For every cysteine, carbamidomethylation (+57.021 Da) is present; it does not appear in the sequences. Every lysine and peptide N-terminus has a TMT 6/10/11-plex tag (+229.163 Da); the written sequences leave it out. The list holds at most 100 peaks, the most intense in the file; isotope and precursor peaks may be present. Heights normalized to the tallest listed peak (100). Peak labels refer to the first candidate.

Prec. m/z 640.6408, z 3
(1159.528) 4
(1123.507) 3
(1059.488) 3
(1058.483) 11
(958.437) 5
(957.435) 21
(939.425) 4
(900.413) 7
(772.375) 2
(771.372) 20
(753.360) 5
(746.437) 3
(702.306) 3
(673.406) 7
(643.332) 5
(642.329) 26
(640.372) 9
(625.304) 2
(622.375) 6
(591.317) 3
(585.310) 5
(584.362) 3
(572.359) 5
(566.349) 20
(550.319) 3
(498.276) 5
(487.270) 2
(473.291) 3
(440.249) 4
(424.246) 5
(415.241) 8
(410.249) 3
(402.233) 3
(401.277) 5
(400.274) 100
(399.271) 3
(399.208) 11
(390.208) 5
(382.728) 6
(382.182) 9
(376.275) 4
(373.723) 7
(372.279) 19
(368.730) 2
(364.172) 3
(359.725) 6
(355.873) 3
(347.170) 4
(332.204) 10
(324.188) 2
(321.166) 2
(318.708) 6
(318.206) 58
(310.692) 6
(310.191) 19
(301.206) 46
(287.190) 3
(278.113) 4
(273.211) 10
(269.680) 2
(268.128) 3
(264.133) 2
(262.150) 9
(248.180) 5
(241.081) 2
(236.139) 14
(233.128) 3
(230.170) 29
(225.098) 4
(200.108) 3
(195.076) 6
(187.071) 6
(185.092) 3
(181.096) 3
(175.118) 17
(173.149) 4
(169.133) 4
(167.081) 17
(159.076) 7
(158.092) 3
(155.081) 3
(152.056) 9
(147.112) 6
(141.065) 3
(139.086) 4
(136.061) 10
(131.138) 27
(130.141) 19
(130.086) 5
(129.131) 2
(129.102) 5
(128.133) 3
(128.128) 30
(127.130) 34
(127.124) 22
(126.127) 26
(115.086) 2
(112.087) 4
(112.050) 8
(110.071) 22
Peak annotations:
mz,ion
175.12,y1
262.15,y2
399.21,y3
200.11,y3++
498.28,y4
585.31,y5
642.33,y6
771.37,y7
900.41,y8
957.44,y9
1058.48,y10
1159.53,y11
301.21,b1
400.27,b2
158.09,y1-NH3
382.18,y3-NH3
625.30,y6-NH3
753.36,y7-H2O
939.43,y9-H2O
566.35,b4-H3PO4
273.21,a1
372.28,a2
141.07,TG-H2O internal
159.08,TG internal
187.07,GE internal
225.10,HS internal
110.07,Imm-H
112.09,Imm-R-NH3
230.17,whole tag
126.13,tag reporter
127.12,tag reporter
127.13,tag reporter
128.13,tag reporter
128.13,tag reporter
129.13,tag reporter
130.14,tag reporter
131.14,tag reporter
401.28,b2 isotope
643.33,y6 isotope
772.38,y7 isotope
958.44,y9 isotope
1059.49,y10 isotope
Suggested sequence: AVPS[Phospho]PTTGEEGSVHSR
Certainty: 95%
Not ruled out: none
PTMs: phosphorylation on S4; Theoretical neutral mass: 1918.8989 Da; Cleavages seen: 13 of 15; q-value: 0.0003; From protein: NHS-like protein 1 (NHSL1, Q5SYE7); Taxon: Homo sapiens; Neutral mass: 1918.901 Da; Order not shown by the fragments: P3-P5

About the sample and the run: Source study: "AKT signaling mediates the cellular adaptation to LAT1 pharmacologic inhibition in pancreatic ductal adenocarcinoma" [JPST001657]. The biological material was derived from Homo sapiens. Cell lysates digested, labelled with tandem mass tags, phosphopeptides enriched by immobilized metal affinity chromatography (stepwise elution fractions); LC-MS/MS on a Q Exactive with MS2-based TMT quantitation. Enzymatic digestion was performed using trypsin. The data come from Q Exactive.